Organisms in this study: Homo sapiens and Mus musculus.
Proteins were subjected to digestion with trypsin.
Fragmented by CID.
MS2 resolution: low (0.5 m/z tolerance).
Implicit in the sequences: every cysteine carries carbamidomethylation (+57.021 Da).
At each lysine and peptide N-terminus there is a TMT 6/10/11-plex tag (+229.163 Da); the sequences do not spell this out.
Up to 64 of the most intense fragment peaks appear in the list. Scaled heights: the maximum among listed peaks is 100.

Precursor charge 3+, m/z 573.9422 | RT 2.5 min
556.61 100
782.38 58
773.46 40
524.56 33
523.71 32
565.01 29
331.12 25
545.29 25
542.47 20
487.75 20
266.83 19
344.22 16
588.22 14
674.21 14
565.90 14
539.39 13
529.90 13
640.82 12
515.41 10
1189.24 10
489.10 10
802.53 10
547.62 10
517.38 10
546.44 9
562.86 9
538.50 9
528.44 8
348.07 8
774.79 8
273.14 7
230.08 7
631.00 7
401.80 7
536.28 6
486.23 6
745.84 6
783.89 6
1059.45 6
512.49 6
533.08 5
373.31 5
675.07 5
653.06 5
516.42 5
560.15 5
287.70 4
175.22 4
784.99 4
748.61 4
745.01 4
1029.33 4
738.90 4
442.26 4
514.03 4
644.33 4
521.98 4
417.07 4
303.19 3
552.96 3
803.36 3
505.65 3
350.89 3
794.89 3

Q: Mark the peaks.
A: 175.22 is y1 +R; 331.12 is y2 +R; 266.83 is y5²⁺ +GGS; 523.71 is y10²⁺; 588.22 is y11²⁺ +E; 653.06 is y12²⁺ +E; 545.29 is b3 +GEE; 674.21 is b4 +E; 802.53 is b6 +AG; 1059.45 is b8 +QE; 773.46 is b13²⁺; 517.38 is a3; 546.44 is b3+i; 675.07 is b4+i; 803.36 is b6+i

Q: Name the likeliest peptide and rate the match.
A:
1. GEEEAGQEEGGSRR - 0.99